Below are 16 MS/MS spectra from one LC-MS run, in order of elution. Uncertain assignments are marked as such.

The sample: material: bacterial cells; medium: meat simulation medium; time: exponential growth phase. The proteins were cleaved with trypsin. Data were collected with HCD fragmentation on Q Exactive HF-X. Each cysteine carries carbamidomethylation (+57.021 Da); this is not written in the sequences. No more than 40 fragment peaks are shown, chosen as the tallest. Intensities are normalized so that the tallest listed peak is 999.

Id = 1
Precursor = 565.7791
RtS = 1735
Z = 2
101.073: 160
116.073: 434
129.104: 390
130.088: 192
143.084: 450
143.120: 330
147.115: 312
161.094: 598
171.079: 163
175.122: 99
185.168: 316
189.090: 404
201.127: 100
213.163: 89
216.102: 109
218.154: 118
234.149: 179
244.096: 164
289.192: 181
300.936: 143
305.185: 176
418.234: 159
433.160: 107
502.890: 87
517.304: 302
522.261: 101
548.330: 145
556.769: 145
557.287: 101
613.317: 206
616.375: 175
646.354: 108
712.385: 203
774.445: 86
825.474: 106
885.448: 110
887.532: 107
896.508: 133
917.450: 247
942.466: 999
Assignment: STGD(-18.01)GDVVEAAK
Chance of being right: 0.45
Runners-up: STGDGD(-18.01)VVEAAK, 0.45
The site of the modification is ambiguous.
Neutral mass: 1129.544 Da
Peak identities (first sequence): y1 = 147.115; y2 = 218.154; y3 = 289.192; y4 = 418.234; y5 = 517.304; y6 = 616.375; y9 = 885.448; y10 = 942.466; y11(2+) = 522.261; b2 = 189.090; y1-18 = 129.104; y1-17 = 130.088; y2-17 = 201.127; b2-18 = 171.079; a2 = 161.094; precursor-18(2+) = 556.769; int(AA) = 143.084

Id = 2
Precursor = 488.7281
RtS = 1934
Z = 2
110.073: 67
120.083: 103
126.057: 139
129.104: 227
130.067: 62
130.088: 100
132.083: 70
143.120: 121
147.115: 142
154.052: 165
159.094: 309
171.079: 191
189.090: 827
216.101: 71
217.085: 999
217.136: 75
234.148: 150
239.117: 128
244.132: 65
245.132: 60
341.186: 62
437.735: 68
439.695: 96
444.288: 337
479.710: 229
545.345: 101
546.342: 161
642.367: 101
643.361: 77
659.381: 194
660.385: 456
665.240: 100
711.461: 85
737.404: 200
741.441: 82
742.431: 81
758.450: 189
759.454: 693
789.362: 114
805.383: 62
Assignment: unidentified
Neutral mass: 975.442 Da

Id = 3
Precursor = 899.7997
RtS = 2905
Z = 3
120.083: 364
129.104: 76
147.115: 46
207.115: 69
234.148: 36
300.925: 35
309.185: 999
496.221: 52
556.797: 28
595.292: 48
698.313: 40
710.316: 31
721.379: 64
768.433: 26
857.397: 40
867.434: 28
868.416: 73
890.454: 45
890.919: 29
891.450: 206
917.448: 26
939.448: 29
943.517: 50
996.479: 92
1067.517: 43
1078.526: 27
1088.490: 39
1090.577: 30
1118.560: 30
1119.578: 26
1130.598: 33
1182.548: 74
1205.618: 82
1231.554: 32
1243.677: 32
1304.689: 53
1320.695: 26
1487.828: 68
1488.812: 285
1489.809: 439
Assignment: KPVGEQINYTITGIDAGAGIM(+15.99)SSTEK at M+1
Chance of being right: 0.90
Calculated monoisotopic mass: 2695.3375 Da | Neutral mass: 2696.377 Da (M+1 peak)
Peak identities: y1 = 147.115; y6 = 698.313; y8 = 868.416; y9 = 939.448; y10 = 996.479; y11 = 1067.517; y12 = 1182.548; b10 = 1130.598; b11 = 1243.677; y1-18 = 129.104; b10-18(2+) = 556.797

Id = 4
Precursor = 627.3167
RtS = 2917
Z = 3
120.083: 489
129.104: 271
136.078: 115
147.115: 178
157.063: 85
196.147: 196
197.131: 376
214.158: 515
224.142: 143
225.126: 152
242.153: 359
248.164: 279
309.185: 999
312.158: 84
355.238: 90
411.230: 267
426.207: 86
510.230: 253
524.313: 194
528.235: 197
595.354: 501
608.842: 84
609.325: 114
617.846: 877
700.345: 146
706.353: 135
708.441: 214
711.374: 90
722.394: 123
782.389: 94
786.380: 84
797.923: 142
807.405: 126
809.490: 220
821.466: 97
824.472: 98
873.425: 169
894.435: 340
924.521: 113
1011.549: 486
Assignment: MKANELN(+0.98)ALSTAEMVEK
Chance of being right: 0.45
Runners-up: MKAN(+0.98)ELNALSTAEMVEK, 0.40
The site of the modification is ambiguous.
Neutral mass: 1878.928 Da
Peak identities (first sequence): y1 = 147.115; y6 = 706.353; y7 = 807.405; y8 = 894.435; b8 = 873.425; y1-18 = 129.104

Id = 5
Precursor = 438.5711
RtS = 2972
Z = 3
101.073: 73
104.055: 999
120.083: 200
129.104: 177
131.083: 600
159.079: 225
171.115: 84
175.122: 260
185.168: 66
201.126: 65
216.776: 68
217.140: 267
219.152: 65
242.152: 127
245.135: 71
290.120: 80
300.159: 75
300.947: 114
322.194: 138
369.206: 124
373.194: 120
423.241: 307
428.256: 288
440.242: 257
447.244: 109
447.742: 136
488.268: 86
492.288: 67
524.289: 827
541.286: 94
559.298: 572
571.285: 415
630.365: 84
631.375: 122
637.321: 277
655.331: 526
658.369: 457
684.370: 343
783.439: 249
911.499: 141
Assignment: KGLEMVMTTFR at M+1
Chance of being right: 0.99
Calculated monoisotopic mass: 1311.6679 Da | Neutral mass: 1312.691 Da (M+1 peak)
Peak identities: y1 = 175.122; y2 = 322.194; y3 = 423.241; y4 = 524.289; y5 = 655.331; b4 = 428.256; b5 = 559.298; b6 = 658.369; y5-18 = 637.321; b5-18 = 541.286; int(GL) = 171.115; int(GLE) = 300.159; imm M = 104.055; imm F = 120.083

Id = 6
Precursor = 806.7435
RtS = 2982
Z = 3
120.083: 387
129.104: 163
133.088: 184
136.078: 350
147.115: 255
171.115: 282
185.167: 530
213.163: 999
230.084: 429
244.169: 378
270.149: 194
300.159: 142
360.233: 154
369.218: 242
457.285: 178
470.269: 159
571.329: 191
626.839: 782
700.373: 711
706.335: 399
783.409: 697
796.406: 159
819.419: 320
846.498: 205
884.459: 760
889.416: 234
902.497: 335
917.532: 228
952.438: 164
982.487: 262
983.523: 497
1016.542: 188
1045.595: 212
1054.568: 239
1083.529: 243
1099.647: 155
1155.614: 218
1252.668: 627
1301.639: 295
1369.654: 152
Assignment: VLSHPQALAQCETYLSDELDK at M+1
Chance of being right: 0.90
Calculated monoisotopic mass: 2416.1580 Da | Neutral mass: 2417.209 Da (M+1 peak)
Peak identities: y1 = 147.115; y6 = 706.335; y7 = 819.419; y8 = 982.487; y9 = 1083.529; b2 = 213.163; b8 = 846.498; b9 = 917.532; b10 = 1045.595; y1-18 = 129.104; a2 = 185.167; imm Y = 136.078

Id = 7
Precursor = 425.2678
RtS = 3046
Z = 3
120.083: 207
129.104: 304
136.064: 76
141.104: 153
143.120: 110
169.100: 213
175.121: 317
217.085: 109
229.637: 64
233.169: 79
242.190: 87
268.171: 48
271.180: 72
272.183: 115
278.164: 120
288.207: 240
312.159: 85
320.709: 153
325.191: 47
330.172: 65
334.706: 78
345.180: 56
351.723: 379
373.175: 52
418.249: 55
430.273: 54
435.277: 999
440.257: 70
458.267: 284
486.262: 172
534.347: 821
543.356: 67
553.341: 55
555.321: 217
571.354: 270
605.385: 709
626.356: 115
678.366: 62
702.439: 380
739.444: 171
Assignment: IKTDIPAVFIR at M+1
Chance of being right: 0.98
Calculated monoisotopic mass: 1271.7602 Da | Neutral mass: 1272.782 Da (M+1 peak)
Peak identities: y1 = 175.121; y2 = 288.207; y3 = 435.277; y4 = 534.347; y5 = 605.385; y6 = 702.439; y6(2+) = 351.723; b2 = 242.190; b4 = 458.267; b4(2+) = 229.637; b5 = 571.354; b6(2+) = 334.706; b7 = 739.444; y2-17 = 271.180; y3-17 = 418.249; b4-18 = 440.257; b5-18 = 553.341; a4 = 430.273; a5 = 543.356; int(PA-28) = 141.104; int(PA) = 169.100; int(TD) = 217.085; int(PAV) = 268.171; int(TDI-18) = 312.159; int(TDI) = 330.172; int(KTD) = 345.180; imm F = 120.083

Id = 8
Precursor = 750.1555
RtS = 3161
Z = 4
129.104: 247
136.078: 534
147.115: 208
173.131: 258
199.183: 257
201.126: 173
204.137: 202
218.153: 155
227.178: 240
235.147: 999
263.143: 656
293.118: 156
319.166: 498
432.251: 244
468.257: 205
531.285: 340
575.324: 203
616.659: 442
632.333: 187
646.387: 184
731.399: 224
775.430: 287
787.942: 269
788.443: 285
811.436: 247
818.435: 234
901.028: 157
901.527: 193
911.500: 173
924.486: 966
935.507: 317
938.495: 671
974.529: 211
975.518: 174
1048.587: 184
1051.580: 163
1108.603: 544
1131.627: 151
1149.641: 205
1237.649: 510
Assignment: LGVGEHTIQLTPEGFSDKLGVSVTPSEAK at M+1
Chance of being right: 0.90
Calculated monoisotopic mass: 2995.5502 Da | Neutral mass: 2996.593 Da (M+1 peak)
Peak identities: y1 = 147.115; y2 = 218.153; y5 = 531.285; y6 = 632.333; y7 = 731.399; y8 = 818.435; y10 = 974.529; y16(2+) = 811.436; y18(2+) = 924.486; y18(3+) = 616.659; b9 = 935.507; b9(2+) = 468.257; b10 = 1048.587; b11 = 1149.641; b11(2+) = 575.324; y1-18 = 129.104; y2-17 = 201.126; b11-18 = 1131.627

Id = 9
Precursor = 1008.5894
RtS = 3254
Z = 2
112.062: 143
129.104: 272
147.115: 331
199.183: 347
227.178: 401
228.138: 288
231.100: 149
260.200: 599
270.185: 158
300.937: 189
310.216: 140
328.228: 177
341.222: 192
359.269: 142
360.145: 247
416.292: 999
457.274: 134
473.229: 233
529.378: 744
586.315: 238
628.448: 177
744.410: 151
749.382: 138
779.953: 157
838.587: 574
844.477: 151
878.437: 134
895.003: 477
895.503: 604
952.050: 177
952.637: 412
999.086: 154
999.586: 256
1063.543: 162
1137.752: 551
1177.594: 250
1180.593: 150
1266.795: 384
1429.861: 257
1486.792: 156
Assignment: ILTEEYEGKNPLVIGVLK at M+1
Chance of being right: 0.99
Calculated monoisotopic mass: 2014.1350 Da | Neutral mass: 2015.164 Da (M+1 peak)
Peak identities: y1 = 147.115; y2 = 260.200; y3 = 359.269; y4 = 416.292; y5 = 529.378; y6 = 628.448; y8 = 838.587; y9 = 952.637; y11 = 1137.752; y12 = 1266.795; y13 = 1429.861; y14(2+) = 779.953; y15(2+) = 844.477; y16(2+) = 895.003; b2 = 227.178; b3 = 328.228; b4 = 457.274; b5 = 586.315; b6 = 749.382; b9 = 1063.543; b10 = 1177.594; b13 = 1486.792; y1-18 = 129.104; b3-18 = 310.216; a2 = 199.183; precursor-18(2+) = 999.086; int(TE) = 231.100; int(VIG) = 270.185; int(TEE) = 360.145; int(LTEE) = 473.229; y16(2+) isotope = 895.503; precursor-18(2+) isotope = 999.586

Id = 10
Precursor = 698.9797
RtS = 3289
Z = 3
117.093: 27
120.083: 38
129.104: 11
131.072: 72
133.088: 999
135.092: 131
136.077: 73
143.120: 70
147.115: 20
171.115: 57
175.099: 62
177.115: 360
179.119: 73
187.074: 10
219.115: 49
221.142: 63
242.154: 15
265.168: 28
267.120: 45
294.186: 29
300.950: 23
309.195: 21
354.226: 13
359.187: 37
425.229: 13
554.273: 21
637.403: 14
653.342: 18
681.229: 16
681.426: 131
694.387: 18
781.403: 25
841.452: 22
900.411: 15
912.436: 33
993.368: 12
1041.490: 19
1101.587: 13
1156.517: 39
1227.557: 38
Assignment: YMDEMHADPYFAETVFK at M+1
Chance of being right: 0.90
Calculated monoisotopic mass: 2092.8911 Da | Neutral mass: 2093.917 Da (M+1 peak)
Peak identities: y1 = 147.115; y2 = 294.186; y6 = 694.387; y7 = 841.452; y9 = 1101.587; y15(2+) = 900.411; b8 = 993.368; y1-18 = 129.104; a2 = 267.120; imm F = 120.083; imm Y = 136.077

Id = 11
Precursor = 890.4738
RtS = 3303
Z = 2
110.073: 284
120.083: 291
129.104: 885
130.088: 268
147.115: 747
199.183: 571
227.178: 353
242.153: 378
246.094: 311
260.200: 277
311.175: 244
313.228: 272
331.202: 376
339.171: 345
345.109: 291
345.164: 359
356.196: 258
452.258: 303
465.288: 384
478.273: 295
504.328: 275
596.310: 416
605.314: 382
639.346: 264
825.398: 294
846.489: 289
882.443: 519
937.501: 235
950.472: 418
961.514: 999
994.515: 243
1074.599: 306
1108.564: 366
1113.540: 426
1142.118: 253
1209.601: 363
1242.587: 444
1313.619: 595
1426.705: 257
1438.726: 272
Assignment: IAGVAQGTYYLYFPSK at M+2
Chance of being right: 0.30
Neutral mass: 1778.933 Da (M+2 peak)
Peak identities: y1 = 147.115; y3 = 331.202; y4 = 478.273; b3 = 242.153; y1-17 = 130.088; imm F = 120.083

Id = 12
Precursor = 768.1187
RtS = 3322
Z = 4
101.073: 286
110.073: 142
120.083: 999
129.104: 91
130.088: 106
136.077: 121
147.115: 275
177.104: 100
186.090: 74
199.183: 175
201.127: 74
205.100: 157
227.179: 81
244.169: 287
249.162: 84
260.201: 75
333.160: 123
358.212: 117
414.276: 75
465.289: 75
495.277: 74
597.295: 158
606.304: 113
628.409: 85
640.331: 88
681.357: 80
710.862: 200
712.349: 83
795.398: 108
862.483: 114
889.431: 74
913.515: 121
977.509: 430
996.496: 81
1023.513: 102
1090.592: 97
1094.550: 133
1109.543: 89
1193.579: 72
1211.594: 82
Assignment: FGQTDLYYM(+15.99)HLFDPTQADLNWHNPK at M+2
Chance of being right: 0.90
Calculated monoisotopic mass: 3066.3970 Da | Neutral mass: 3068.446 Da (M+2 peak)
Peak identities: y1 = 147.115; y2 = 244.169; y3 = 358.212; y4 = 495.277; y5 = 681.357; y6 = 795.398; y8 = 1023.513; y9 = 1094.550; y12(2+) = 710.862; b2 = 205.100; b3 = 333.160; y1-18 = 129.104; y1-17 = 130.088; a2 = 177.104; int(GQ) = 186.090; imm Q = 101.073; imm H = 110.073; imm F = 120.083; imm Y = 136.077

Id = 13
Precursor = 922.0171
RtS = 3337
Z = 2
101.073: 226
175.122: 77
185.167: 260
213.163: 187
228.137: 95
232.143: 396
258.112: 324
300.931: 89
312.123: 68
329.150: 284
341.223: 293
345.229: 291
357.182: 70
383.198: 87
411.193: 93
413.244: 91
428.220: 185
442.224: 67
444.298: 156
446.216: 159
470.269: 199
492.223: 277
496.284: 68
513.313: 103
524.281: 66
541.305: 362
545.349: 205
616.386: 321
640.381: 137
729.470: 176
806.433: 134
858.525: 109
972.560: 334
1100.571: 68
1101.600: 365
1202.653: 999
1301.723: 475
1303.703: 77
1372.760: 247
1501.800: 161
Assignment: LVQEAVTENEIATVIGR at M+1
Chance of being right: 0.99
Calculated monoisotopic mass: 1840.9894 Da | Neutral mass: 1842.020 Da (M+1 peak)
Peak identities: y1 = 175.122; y2 = 232.143; y3 = 345.229; y4 = 444.298; y5 = 545.349; y6 = 616.386; y7 = 729.470; y9 = 972.560; y10 = 1101.600; y11 = 1202.653; y12 = 1301.723; y13 = 1372.760; y14 = 1501.800; b2 = 213.163; b3 = 341.223; b4 = 470.269; b5 = 541.305; b6 = 640.381; y15-18(2+) = 806.433; b5-17 = 524.281; a2 = 185.167; a5 = 513.313; int(VQ) = 228.137; int(QE) = 258.112; int(QEA) = 329.150; int(VQE) = 357.182; int(VQEA) = 428.220; imm Q = 101.073

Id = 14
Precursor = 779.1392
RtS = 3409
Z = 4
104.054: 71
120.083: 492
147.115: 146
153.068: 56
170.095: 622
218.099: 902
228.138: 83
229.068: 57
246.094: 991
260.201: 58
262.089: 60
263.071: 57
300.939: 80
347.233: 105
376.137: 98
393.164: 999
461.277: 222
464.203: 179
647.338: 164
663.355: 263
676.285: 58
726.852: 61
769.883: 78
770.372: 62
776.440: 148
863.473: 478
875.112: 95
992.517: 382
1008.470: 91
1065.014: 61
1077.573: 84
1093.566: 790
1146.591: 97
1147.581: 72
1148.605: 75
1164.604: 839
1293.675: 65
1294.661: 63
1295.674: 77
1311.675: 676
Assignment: VGAMMPNGLLIWDGELRGEPSHGMICSGK at M+1
Chance of being right: 0.35
Neutral mass: 3112.528 Da (M+1 peak)
Peak identities: y1 = 147.115; y18(2+) = 1008.470; y19(2+) = 1065.014; y24(3+) = 875.112; b3 = 228.138; imm M = 104.054

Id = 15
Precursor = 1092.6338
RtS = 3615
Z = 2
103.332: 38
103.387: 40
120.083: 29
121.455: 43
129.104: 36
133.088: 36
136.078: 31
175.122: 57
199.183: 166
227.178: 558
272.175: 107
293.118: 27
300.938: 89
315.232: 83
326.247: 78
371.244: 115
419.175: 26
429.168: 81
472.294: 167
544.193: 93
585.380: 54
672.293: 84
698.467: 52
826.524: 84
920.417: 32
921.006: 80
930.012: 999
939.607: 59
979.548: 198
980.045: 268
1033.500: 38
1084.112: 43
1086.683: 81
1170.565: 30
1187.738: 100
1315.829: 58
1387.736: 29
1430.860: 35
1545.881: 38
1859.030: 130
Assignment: ILVPSEDDKTFIQLITPVR
Chance of being right: 0.99
Calculated monoisotopic mass: 2183.2202 Da | Precursor error: +15.0 ppm | Neutral mass: 2183.253 Da | Termini: one end was not made by the enzyme
Peak identities: y1 = 175.122; y3 = 371.244; y4 = 472.294; y5 = 585.380; y6 = 698.467; y7 = 826.524; y8 = 939.607; y9 = 1086.683; y10 = 1187.738; y11 = 1315.829; y12 = 1430.860; y13 = 1545.881; y16 = 1859.030; y16(2+) = 930.012; y17(2+) = 979.548; b2 = 227.178; b3 = 326.247; y16-18(2+) = 921.006; a2 = 199.183; precursor-17(2+) = 1084.112; int(PSED) = 429.168; int(PSEDD) = 544.193; int(PSEDDK) = 672.293; imm F = 120.083; y17(2+) isotope = 980.045

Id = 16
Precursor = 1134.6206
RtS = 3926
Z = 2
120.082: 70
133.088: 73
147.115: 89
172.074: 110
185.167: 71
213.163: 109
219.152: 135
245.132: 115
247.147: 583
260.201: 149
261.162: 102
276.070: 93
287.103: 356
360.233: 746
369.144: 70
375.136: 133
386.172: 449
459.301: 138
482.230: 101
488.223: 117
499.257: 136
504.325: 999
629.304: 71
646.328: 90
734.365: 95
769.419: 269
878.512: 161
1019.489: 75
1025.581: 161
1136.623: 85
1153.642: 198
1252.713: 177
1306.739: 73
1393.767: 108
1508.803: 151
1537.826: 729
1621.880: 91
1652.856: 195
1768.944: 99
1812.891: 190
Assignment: NGDVIFLDSGTTTSELIPFIK at M+1
Chance of being right: 0.90
Calculated monoisotopic mass: 2266.1733 Da | Neutral mass: 2267.227 Da (M+1 peak)
Peak identities: y1 = 147.115; y2 = 260.201; y4 = 504.325; y12 = 1306.739; y13 = 1393.767; y14 = 1508.803; y15 = 1621.880; y16 = 1768.944; b2 = 172.074; b3 = 287.103; b4 = 386.172; b5 = 499.257; b6 = 646.328; b4-17 = 369.144; b5-17 = 482.230; b6-17 = 629.304; int(VI-28) = 185.167; int(VI) = 213.163; int(PF) = 245.132; int(IF) = 261.162; int(VIF) = 360.233; imm F = 120.082